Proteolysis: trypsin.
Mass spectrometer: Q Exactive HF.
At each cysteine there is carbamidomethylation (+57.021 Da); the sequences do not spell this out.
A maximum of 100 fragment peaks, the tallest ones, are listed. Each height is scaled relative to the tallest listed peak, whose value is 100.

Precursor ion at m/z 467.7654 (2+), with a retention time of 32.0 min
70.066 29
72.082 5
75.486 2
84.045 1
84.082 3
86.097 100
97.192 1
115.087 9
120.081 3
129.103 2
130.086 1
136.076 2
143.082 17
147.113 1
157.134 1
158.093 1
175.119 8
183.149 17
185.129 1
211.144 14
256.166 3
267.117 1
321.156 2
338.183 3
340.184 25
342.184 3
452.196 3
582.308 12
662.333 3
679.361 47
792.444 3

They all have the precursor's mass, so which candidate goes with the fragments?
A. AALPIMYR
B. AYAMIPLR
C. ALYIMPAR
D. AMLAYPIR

Choice A, AALPIMYR. b and y ions with a match: 8 for A, 1 for B, 2 for C and 1 for D.

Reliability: 99%
Fragment ions: {"L/I immonium": 86.097, "y5": 679.361, "P immonium": 70.066, "y5++": 340.184, "internal LP-CO": 183.149, "b2": 143.082, "internal LP": 211.144, "y4": 582.308, "a2": 115.087, "y1": 175.119, "y5-NH3": 662.333, "y2": 338.183, "y6": 792.444, "internal PIM": 342.184, "b3": 256.166, "y3-NH3": 452.196, "y2-NH3": 321.156, "Y immonium": 136.076, "y1-NH3": 158.093, "internal AL-CO": 157.134, "internal AL": 185.129}